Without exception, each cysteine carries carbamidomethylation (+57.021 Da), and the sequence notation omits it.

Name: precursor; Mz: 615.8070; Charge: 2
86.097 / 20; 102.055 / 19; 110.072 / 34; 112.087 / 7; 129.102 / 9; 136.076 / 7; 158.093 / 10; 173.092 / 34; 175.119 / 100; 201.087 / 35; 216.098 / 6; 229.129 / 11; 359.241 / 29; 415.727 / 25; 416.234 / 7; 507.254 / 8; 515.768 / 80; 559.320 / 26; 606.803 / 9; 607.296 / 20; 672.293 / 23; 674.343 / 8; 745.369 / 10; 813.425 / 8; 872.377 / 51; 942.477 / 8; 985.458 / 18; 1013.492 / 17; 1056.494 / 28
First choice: AEAERDAEIAR
Confidence: confident, 99%
Modifications: none
Theoretical neutral mass: 1229.6000 Da
Error: -0.5 ppm
Intensity explained: 88%
Bond coverage: 7 of 10
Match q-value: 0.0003
From protein: Protein QmcA (MXAN_3984, Q1D5A9)
Protein positions: 226-236
Organism: Myxococcus xanthus
Order not shown by the fragments: A1-E2, A3-E4, A7-E8
Identified fragments: 175.119 is y1, 515.768 is y9++, 872.377 is b8, 201.087 is b2, 173.092 is a2, 359.241 is y3, 1056.494 is b10, 559.320 is y5, 415.727 is y7++, 672.293 is b6, 607.296 is precursor-NH3++, 86.097 is immonium L/I, 102.055 is immonium E, 985.458 is b9, 1013.492 is y9-NH3, 229.129 is y2-NH3, 158.093 is y1-NH3, 606.803 is precursor-H2O++, 507.254 is y9-NH3++, 674.343 is y6, 813.425 is y7-NH3, 112.087 is immonium R-NH3

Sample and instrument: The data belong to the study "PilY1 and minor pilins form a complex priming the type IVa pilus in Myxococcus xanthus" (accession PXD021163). The sample analysed here came from Myxococcus xanthus DK 1622. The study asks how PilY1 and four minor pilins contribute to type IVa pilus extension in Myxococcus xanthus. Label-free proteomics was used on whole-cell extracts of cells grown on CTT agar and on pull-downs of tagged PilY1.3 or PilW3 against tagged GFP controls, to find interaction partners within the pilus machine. Experimental condition: strain: DK1622 derivative. The protease used was trypsin. Tandem mass spectra were obtained on Q Exactive.